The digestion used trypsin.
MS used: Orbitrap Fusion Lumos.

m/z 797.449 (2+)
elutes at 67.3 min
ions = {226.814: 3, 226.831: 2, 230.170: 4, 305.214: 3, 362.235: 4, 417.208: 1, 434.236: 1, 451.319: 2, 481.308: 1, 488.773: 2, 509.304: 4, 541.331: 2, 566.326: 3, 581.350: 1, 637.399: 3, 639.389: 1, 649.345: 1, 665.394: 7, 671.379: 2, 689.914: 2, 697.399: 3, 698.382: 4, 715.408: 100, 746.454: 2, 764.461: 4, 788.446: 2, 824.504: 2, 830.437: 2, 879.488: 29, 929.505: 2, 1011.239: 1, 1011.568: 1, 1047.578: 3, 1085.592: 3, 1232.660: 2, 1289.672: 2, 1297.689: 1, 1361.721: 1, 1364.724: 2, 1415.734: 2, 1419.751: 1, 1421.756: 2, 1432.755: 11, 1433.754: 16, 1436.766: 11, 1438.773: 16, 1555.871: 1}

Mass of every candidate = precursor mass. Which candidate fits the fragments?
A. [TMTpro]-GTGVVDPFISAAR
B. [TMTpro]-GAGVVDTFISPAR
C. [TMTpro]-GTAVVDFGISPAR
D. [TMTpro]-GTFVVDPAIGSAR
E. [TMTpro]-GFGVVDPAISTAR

[TMTpro]-GFGVVDPAISTAR, labeled E. Per candidate, the matched b and y ions number 2 for A, 2 for B, 2 for C, 3 for D and 13 for E.

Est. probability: 99%
Fragment matches: {"y7": 715.41, "b6": 879.49, "b4": 665.39, "b5": 764.46, "y7-NH3": 698.38, "b1": 362.24, "b2": 509.30, "b3": 566.33, "y11": 1085.59, "b8": 1047.58, "a4": 637.40, "y7-H2O": 697.40, "tag ion": 305.21, "b5-H2O": 746.45, "y8": 830.44, "precursor-H2O 2+": 788.45, "y9": 929.51, "y12": 1232.66, "y4": 434.24, "a2": 481.31, "y4-NH3": 417.21}